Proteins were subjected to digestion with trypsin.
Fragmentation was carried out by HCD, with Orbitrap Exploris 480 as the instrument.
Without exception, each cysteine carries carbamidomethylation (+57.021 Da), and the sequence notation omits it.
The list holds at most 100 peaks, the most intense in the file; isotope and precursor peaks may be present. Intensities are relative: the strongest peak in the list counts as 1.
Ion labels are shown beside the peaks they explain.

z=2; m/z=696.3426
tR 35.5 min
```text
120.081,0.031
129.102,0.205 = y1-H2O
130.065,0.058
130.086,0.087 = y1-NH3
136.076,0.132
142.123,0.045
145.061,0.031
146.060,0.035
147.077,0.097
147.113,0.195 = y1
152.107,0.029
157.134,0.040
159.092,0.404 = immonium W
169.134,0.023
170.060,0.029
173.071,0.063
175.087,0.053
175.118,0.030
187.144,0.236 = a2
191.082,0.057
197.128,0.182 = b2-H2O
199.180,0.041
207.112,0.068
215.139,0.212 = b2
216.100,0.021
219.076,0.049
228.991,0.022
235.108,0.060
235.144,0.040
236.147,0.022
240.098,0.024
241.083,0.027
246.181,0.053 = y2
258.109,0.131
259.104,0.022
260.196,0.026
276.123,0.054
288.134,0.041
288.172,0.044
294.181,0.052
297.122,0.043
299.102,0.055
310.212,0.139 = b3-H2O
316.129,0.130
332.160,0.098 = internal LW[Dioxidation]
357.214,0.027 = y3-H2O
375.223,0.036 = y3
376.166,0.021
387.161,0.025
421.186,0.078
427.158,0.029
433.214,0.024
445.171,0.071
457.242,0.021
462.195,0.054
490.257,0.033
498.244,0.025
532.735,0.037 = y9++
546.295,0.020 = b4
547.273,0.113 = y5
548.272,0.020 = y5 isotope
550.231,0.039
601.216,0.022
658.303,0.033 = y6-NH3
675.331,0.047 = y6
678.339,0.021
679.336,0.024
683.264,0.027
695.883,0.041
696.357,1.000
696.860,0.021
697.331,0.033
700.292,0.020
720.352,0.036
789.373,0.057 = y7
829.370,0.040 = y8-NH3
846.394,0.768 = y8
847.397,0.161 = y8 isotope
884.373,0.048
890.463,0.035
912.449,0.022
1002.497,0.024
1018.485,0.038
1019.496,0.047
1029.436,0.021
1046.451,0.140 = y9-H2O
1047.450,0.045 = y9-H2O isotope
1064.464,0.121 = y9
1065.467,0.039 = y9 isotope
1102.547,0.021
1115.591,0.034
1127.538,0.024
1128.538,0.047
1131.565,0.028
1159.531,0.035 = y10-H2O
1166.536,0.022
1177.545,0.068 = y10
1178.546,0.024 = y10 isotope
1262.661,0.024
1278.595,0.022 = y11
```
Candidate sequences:
* LTLW[Dioxidation]GNQGDEVK [90%]
PTMs: dioxidation on W4; Molecular formula: C60H94N16O22; Error: -1.6 ppm; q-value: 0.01; Observed mass: 1390.671 Da